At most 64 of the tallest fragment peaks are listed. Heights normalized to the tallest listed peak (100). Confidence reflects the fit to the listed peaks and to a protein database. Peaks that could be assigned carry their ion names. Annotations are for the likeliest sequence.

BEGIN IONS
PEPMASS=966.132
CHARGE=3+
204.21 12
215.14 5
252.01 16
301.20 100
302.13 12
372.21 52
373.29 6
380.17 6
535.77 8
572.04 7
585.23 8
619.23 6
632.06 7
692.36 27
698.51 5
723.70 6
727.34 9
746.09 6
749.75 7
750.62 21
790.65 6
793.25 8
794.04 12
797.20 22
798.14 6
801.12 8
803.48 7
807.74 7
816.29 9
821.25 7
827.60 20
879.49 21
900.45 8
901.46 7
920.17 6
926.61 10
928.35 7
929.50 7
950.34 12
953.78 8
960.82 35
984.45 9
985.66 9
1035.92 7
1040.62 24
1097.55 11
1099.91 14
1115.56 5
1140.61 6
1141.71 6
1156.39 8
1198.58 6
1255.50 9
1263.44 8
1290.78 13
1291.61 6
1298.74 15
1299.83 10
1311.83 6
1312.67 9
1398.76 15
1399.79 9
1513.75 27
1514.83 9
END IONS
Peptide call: unassigned
Measured neutral mass: 2895.374 Da

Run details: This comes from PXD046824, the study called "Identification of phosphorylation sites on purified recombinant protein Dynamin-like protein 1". Taxon: Homo sapiens. Sample details: material: purified recombinant Drp1 protein; extract: in-gel trypsin digest. Instrument = Orbitrap Fusion. The fragment scans are low resolution (about ±0.5 m/z).